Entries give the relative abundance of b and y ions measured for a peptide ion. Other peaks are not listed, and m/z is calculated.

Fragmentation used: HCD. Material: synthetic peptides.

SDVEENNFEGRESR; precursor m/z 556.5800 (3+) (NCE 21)
203.066 <0.18> = b2
262.151 <0.01> = y2
302.135 <0.13> = b3
302.662 <0.02> = y5^2
431.177 <0.05> = b4
440.717 <0.02> = y7^2
497.739 <0.03> = y8^2
554.760 <0.19> = y9^2
560.220 <0.02> = b5
619.281 <0.48> = y10^2
683.803 <1.00> = y11^2
733.337 <0.62> = y12^2
790.850 <0.05> = y13^2

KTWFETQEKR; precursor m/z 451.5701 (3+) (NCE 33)
175.119 <0.36> = y1
230.150 <0.06> = b2
303.214 <0.42> = y2
331.185 <0.17> = y5^2
395.706 <0.03> = y6^2
416.229 <0.03> = b3
432.257 <0.42> = y3
469.241 <0.24> = y7^2
560.315 <0.39> = y4
562.280 <0.11> = y8^2
563.298 <0.12> = b4
612.804 <0.08> = y9^2
661.363 <0.69> = y5
692.340 <0.08> = b5
790.405 <0.67> = y6
793.388 <0.03> = b6
921.446 <0.04> = b7
937.474 <1.00> = y7
1123.553 <0.03> = y8

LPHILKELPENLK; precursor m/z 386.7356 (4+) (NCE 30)
147.113 <0.23> = y1
211.144 <0.03> = b2
260.197 <0.12> = y2
300.671 <0.41> = y5^2
348.203 <0.32> = b3
351.737 <0.05> = b6^2
357.213 <0.10> = y6^2
374.240 <0.26> = y3
416.258 <0.24> = b7^2
445.266 <0.15> = y11^3
461.287 <0.20> = b4
472.800 <0.06> = b8^2
477.617 <0.20> = y12^3
485.782 <0.06> = y8^2
503.282 <0.21> = y4
521.326 <0.02> = b9^2
542.324 <0.05> = y9^2
574.371 <0.05> = b5
598.866 <0.10> = y10^2
600.335 <1.00> = y5
667.396 <0.10> = y11^2
702.466 <0.01> = b6
713.419 <0.14> = y6
831.509 <0.10> = b7
842.462 <0.12> = y7
970.557 <0.05> = y8
1083.641 <0.05> = y9

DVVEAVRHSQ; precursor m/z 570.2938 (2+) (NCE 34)
147.076 <0.14> = y1
215.103 <0.82> = b2
234.108 <0.16> = y2
314.171 <0.18> = b3
349.191 <0.06> = y6^2
371.167 <0.09> = y3
385.214 <0.02> = b7^2
413.712 <0.15> = y7^2
443.214 <0.08> = b4
453.743 <0.05> = b8^2
463.246 <0.53> = y8^2
497.259 <0.09> = b9^2
512.780 <0.07> = y9^2
514.251 <0.05> = b5
527.268 <0.21> = y4
626.337 <0.27> = y5
697.374 <0.64> = y6
769.420 <0.12> = b7
826.417 <1.00> = y7
906.479 <0.08> = b8
925.485 <0.59> = y8
993.511 <0.04> = b9

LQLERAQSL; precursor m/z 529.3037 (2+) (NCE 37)
132.102 <0.08> = y1
219.134 <0.09> = y2
242.150 <0.24> = b2
355.234 <0.01> = b3
463.756 <0.09> = b8^2
574.331 <0.09> = y5
640.378 <0.04> = b5
703.373 <0.36> = y6
711.415 <0.03> = b6
816.457 <1.00> = y7
839.473 <0.05> = b7
926.505 <0.04> = b8
944.516 <0.16> = y8

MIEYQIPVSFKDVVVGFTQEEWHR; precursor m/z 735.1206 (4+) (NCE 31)
175.119 <0.26> = y1
245.132 <0.71> = b2
312.178 <0.12> = y2
374.174 <0.32> = b3
442.704 <0.03> = y6^2
493.228 <0.09> = y7^2
498.257 <0.25> = y3
537.238 <0.05> = b4
566.762 <0.07> = y8^2
577.293 <0.08> = y14^3
595.273 <0.12> = y9^2
627.300 <0.24> = y4
644.807 <0.13> = y10^2
655.327 <0.03> = y16^3
665.296 <0.09> = b5
694.341 <0.06> = y11^2
720.701 <0.32> = y18^3
743.875 <0.02> = y12^2
756.342 <0.24> = y5
758.395 <0.09> = y19^3
778.380 <0.06> = b6
801.389 <0.05> = y13^2
855.436 <0.05> = y21^3
865.436 <0.09> = y14^2
884.401 <0.22> = y6
898.450 <0.05> = y22^3
938.971 <0.06> = y15^2
974.502 <0.04> = b8
982.487 <0.22> = y16^2
985.449 <0.29> = y7
1032.021 <0.06> = y17^2
1080.547 <1.00> = y18^2
1132.517 <0.14> = y8
1137.089 <0.12> = y19^2
1189.538 <0.53> = y9
1288.607 <0.30> = y10
1387.675 <0.16> = y11
1486.744 <0.07> = y12
1601.771 <0.09> = y13

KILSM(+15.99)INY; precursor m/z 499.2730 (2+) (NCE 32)
182.081 <1.00> = y1
242.186 <0.11> = b2
295.173 <0.08> = b5^2
296.124 <0.29> = y2
355.270 <0.42> = b3
408.736 <0.03> = b7^2
409.208 <0.03> = y3
442.302 <0.20> = b4
589.338 <0.92> = b5
702.422 <0.48> = b6
816.465 <0.30> = b7

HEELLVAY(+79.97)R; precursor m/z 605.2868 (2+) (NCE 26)
175.119 <0.08> = y1
267.109 <1.00> = b2
396.151 <0.30> = b3
418.149 <0.09> = y2
489.186 <0.36> = y3
509.235 <0.35> = b4
588.254 <0.61> = y4
622.320 <0.32> = b5
701.338 <0.52> = y5
721.388 <0.19> = b6
792.425 <0.06> = b7
814.422 <0.42> = y6
943.465 <0.84> = y7
1035.455 <0.04> = b8
1072.507 <0.52> = y8

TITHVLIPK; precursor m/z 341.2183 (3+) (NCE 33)
147.113 <0.29> = y1
215.139 <0.07> = b2
244.166 <1.00> = y2
316.187 <0.02> = b3
333.203 <0.02> = b6^2
353.734 <0.13> = y6^2
357.250 <0.05> = y3
404.258 <0.06> = y7^2
453.246 <0.05> = b4
552.314 <0.04> = b5
569.402 <0.08> = y5
665.398 <0.06> = b6

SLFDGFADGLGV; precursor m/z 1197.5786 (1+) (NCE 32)
175.108 <0.24> = y2
201.123 <1.00> = b2
288.192 <0.18> = y3
348.192 <0.38> = b3
460.240 <0.24> = y5
463.219 <0.88> = b4
520.240 <0.85> = b5
531.277 <0.50> = y6
667.309 <0.76> = b6
678.346 <0.15> = y7
735.367 <0.56> = y8
738.346 <0.65> = b7
853.373 <0.41> = b8
910.394 <0.79> = b9
1023.478 <0.29> = b10

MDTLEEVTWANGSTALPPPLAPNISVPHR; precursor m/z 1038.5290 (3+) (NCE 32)
175.119 <0.10> = y1
247.075 <0.06> = b2
348.122 <0.11> = b3
409.231 <0.15> = y3
460.259 <0.07> = y8^2
461.206 <0.02> = b4
495.778 <0.05> = y9^2
508.299 <0.02> = y4
590.249 <0.04> = b5
595.331 <0.07> = y5
600.846 <0.10> = y11^2
649.372 <0.72> = y12^2
697.899 <0.89> = y13^2
708.415 <0.05> = y6
719.292 <0.09> = b6
818.360 <0.07> = b7
822.458 <0.03> = y7
919.511 <0.44> = y8
990.548 <0.14> = y9
1103.632 <0.07> = y10
1200.685 <0.33> = y11
1297.738 <0.34> = y12
1394.790 <1.00> = y13
1507.874 <0.04> = y14

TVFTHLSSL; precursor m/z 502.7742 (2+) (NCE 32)
110.071 <0.21> = immonium H
132.102 <0.31> = y1
201.123 <0.75> = b2
219.134 <0.24> = y2
329.182 <0.02> = y6^2
348.192 <0.02> = b3
556.309 <0.41> = y5
586.298 <0.45> = b5
657.357 <0.23> = y6
699.382 <0.07> = b6
786.414 <0.25> = b7
804.425 <1.00> = y7
903.493 <0.05> = y8